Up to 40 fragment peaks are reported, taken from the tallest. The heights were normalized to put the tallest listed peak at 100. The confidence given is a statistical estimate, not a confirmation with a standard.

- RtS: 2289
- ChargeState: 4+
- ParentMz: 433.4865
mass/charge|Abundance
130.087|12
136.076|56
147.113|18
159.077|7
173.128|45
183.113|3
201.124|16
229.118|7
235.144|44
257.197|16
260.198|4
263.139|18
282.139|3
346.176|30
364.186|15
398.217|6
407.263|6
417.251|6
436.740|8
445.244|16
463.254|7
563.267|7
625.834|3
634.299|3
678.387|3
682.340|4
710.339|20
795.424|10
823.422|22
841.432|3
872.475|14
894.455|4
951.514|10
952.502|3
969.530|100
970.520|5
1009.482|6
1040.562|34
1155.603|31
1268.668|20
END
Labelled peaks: 147.11 = y1, 260.20 = y2, 407.26 = y3, 678.39 = y5, 872.48 = y7, 436.74 = y7++, 969.53 = y8, 1040.56 = y9, 1155.60 = y10, 1268.67 = y11, 263.14 = b2, 364.19 = b3, 463.25 = b4, 130.09 = y1-NH3, 951.51 = y8-H2O, 952.50 = y8-NH3, 625.83 = y11-H2O++, 346.18 = b3-H2O, 445.24 = b4-H2O, 235.14 = a2, 173.13 = internal VT-CO, 183.11 = internal VT-H2O, 201.12 = internal VT, 229.12 = internal ID, 563.27 = internal PGHRD, 710.34 = internal PGHRDF, 136.08 = imm. Y
Putative peptide: YVTVIDAPGHRDFIK
Est. probability: 99%
Modifications: none
Molecular formula: C80H123N21O22
Monoisotopic mass: 1729.9152 Da
Backbone bonds with an ion: 11 of 14
Observed mass: 1729.917 Da

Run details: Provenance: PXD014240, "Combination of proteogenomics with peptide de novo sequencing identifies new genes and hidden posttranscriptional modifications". Sample source (organism): Sordaria macrospora. Sample details: strain: R19027 (wild type); genotype: wild type; genome: PRJNA391581; material: mycelium; time: 7 days; medium: BMM liquid medium; method: trypsin digestion, pH 8. Enzyme used for proteolysis: trypsin.